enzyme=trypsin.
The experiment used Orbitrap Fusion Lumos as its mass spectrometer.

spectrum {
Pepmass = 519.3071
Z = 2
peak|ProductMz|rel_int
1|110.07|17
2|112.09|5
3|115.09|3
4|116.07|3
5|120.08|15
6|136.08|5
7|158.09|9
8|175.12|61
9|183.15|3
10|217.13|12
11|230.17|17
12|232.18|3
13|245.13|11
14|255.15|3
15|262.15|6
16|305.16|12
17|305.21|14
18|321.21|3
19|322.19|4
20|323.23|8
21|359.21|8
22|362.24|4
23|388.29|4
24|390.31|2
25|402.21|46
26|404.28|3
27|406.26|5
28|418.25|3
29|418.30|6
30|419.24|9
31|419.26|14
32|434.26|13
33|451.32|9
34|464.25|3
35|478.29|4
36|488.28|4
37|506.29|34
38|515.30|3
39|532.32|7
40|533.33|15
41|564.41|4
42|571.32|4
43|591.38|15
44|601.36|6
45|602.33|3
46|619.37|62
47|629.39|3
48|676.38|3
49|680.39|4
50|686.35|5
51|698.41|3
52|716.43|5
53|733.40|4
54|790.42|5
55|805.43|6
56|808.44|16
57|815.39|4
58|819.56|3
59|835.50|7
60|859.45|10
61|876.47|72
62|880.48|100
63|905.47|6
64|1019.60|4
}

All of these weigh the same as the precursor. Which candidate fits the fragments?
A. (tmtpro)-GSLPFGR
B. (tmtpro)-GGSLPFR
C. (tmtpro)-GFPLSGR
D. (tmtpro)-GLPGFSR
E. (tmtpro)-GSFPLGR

Best fit: B

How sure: 0.99
Assigned peaks: {"175.12": "y1", "322.19": "y2", "419.24": "y3", "532.32": "y4", "676.38": "y6", "362.24": "b1", "419.26": "b2", "506.29": "b3", "619.37": "b4", "716.43": "b5", "158.09": "y1-NH3", "305.16": "y2-NH3", "402.21": "y3-NH3", "515.30": "y4-NH3", "602.33": "y5-NH3", "488.28": "b3-H2O", "601.36": "b4-H2O", "698.41": "b5-H2O", "478.29": "a3", "591.38": "a4", "217.13": "int(PF-CO)", "245.13": "int(PF)", "112.09": "imm R-NH3", "120.08": "imm F", "305.21": "cleaved tag"}